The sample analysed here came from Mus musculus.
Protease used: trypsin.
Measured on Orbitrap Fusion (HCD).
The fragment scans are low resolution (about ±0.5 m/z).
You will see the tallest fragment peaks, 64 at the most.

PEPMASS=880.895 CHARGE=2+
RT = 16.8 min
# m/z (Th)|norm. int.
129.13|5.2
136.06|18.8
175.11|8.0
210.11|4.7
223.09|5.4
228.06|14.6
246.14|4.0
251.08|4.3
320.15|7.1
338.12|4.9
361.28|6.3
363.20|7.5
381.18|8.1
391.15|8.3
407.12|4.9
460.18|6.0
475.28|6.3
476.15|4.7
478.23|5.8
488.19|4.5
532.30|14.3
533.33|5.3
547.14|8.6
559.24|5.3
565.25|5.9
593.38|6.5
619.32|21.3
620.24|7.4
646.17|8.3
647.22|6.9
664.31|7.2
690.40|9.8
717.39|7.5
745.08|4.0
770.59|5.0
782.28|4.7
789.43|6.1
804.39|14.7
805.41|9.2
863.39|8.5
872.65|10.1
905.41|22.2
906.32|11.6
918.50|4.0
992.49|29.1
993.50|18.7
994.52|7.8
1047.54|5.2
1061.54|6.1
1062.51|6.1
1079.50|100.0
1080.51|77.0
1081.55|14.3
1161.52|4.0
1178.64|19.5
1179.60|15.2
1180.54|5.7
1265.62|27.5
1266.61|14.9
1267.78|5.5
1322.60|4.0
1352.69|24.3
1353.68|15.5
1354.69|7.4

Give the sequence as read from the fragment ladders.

A precursor at m/z 880.895 with charge 2+ means a neutral mass of 1759.775 Da.

Series: y; read from: C-terminus; start: water plus a proton (19.018):
y1 175.11: +156.09 = R
y2 361.28: +186.17 = W
y3 475.28: +114.00 = N
y4 532.30: +57.02 = G
y5 619.32: +87.02 = S
y6 690.40: +71.08 = A
y7 804.39: +113.99 = N
y8 905.41: +101.02 = T
y9 992.49: +87.08 = S
y10 1079.50: +87.01 = S
y11 1178.64: +99.14 = V
y12 1265.62: +86.98 = S
y13 1352.69: +87.07 = S
From: last y ion; to: whole peptide (MH+); difference: 408.09 = a stretch that the mass alone does not identify

These singly charged ions give only part of the sequence: [408.09 Da]SSVSSTNASGNWR.

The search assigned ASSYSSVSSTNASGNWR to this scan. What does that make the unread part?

408.09 = ASSY (calculated 408.164)
The whole peptide comes to 1759.776 Da, against 1759.775 measured.

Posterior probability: 0.99
Fragment matches: 1079.50 is y10+, 1080.51 is y10+ iso1, 992.49 is y9+, 1265.62 is y12+, 1352.69 is y13+, 905.41 is y8+, 619.32 is y5+, 1178.64 is y11+, 136.06 is imm(Y), 993.50 is y9+ iso1, 1353.68 is y13+ iso1, 1179.60 is y11+ iso1, 1266.61 is y12+ iso1, 804.39 is y7+, 228.06 is b3-H2O+, 532.30 is y4+, 906.32 is y8+ iso1, 690.40 is y6+, 805.41 is y7+ iso1, 391.15 is b4-H2O+, 381.18 is a4+, 175.11 is y1+, 620.24 is y5+ iso1, 664.31 is b7-H2O+, 475.28 is y3+, 361.28 is y2+, 1061.54 is y10-H2O+, 565.25 is b6-H2O+, 478.23 is b5-H2O+, 533.33 is y4+ iso1, 1161.52 is y11-NH3+, 246.14 is b3+